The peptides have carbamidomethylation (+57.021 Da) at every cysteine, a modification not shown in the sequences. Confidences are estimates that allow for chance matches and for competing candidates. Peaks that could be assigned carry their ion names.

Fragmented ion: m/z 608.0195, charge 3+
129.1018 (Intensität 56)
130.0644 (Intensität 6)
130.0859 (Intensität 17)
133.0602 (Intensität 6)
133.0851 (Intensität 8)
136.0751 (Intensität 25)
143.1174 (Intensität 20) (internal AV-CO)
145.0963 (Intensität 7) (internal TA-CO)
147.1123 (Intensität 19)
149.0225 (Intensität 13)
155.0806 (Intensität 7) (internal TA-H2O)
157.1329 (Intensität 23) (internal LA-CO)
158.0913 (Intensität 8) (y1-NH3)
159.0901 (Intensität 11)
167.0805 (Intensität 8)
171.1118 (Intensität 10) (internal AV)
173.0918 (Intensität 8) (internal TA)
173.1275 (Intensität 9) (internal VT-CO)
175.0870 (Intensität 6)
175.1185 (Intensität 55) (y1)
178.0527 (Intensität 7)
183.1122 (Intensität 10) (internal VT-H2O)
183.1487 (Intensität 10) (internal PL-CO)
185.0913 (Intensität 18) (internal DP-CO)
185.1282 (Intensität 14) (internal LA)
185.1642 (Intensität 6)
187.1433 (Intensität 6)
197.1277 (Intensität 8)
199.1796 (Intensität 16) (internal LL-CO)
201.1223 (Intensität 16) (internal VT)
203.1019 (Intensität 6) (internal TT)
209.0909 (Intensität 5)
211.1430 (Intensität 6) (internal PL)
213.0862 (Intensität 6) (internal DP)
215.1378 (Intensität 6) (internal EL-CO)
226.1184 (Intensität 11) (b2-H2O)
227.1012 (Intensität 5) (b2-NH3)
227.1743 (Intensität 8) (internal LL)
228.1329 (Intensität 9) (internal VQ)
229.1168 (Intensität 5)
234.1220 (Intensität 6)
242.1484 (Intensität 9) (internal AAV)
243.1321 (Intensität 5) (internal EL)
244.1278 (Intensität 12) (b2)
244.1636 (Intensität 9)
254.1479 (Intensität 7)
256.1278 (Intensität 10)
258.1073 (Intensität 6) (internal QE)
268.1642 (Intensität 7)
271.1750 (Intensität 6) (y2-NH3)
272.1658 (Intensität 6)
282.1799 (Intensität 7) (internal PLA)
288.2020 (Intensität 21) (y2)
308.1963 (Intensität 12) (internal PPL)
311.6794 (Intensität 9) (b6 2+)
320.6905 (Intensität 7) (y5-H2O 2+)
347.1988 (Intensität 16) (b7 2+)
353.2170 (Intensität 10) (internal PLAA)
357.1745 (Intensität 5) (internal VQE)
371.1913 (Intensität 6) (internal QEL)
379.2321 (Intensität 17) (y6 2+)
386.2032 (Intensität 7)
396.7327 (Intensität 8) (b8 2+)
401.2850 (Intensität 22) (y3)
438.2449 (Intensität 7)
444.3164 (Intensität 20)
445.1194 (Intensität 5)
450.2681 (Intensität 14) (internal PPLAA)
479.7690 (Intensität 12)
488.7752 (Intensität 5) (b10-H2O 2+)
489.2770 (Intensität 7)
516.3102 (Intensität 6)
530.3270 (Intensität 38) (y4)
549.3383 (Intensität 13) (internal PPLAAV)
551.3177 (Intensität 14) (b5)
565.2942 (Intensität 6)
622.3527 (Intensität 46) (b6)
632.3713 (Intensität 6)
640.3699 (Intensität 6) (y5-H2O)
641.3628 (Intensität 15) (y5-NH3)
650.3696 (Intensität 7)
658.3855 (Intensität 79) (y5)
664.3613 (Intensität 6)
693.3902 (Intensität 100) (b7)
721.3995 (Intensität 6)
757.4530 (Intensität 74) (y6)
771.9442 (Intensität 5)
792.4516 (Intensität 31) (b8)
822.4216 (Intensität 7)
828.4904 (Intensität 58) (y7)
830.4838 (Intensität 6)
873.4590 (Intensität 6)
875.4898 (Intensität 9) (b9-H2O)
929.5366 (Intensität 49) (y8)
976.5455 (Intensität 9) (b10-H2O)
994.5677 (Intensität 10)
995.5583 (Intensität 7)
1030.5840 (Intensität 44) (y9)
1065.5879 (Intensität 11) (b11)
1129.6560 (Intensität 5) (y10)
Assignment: KDPPLAAVTTAVQELLR (confidence 0.99)
PTMs: none
Calculated monoisotopic mass: 1821.0360 Da
Share of listed intensity explained: 74%
Backbone bonds with an ion: 13 of 16
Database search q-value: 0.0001
Protein match: Superkiller complex protein 2 (SKIC2, Q15477)
Position in protein: 954-970
Observed mass: 1821.037 Da

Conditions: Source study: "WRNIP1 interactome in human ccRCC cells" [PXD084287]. Origin (species): Homo sapiens. WRNIP1 was immunoprecipitated from human clear cell renal cell carcinoma 786-O cells, treated with the proteasome inhibitor MG132, to identify its binding partners by mass spectrometry. Sample details: strain: 786-O; material: cell lysate immunoprecipitate; health: clear cell renal cell carcinoma; treatment: MG132; time: 6 h; extract: anti-WRNIP1 immunoprecipitation. Digestion enzyme: trypsin. For these measurements the instrument was Q Exactive HF and fragmentation was done by HCD.